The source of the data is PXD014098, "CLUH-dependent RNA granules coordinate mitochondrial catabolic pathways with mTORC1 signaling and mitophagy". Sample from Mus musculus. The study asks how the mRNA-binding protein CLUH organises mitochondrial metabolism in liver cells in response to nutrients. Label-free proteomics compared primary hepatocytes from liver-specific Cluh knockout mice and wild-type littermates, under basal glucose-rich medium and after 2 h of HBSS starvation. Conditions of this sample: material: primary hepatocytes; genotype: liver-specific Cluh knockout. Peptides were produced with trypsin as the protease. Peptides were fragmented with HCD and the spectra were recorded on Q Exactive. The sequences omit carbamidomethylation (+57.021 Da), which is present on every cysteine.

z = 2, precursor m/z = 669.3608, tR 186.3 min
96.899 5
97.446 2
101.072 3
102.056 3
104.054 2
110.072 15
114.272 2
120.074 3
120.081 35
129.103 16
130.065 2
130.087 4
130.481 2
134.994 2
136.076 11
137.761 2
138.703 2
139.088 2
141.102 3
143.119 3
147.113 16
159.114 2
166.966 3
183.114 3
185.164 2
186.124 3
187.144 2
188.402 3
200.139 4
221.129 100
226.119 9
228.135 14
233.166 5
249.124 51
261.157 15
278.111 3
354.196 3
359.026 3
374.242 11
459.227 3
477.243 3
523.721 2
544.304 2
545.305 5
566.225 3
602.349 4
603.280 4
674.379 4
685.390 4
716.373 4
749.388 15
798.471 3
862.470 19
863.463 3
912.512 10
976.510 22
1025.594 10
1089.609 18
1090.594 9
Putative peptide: TFLNLM[+15.9949]DLLNK, probability 0.99
Monoisotopic mass: 1336.7061 Da; Error: +0.7 ppm; Intensity explained: 72%; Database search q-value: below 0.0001; Source protein: Cytochrome P450 2C44 (Cyp2c23, E9Q5K4); Organism: Mus musculus; Precursor neutral mass: 1336.707 Da
Peak labels: 104.054 = imm(M), 120.081 = imm(F), 129.103 = y1-H2O, 130.087 = y1-NH3, 147.113 = y1, 200.139 = int. LN-CO, 221.129 = a2, 228.135 = int. LN, 249.124 = b2, 261.157 = y2, 374.242 = y3, 459.227 = b4-NH3, 545.305 = y9++, 602.349 = y5, 685.390 = y6-CH4SO, 749.388 = y6, 798.471 = y7-CH4SO, 862.470 = y7, 912.512 = y8-CH4SO, 976.510 = y8, 1089.609 = y9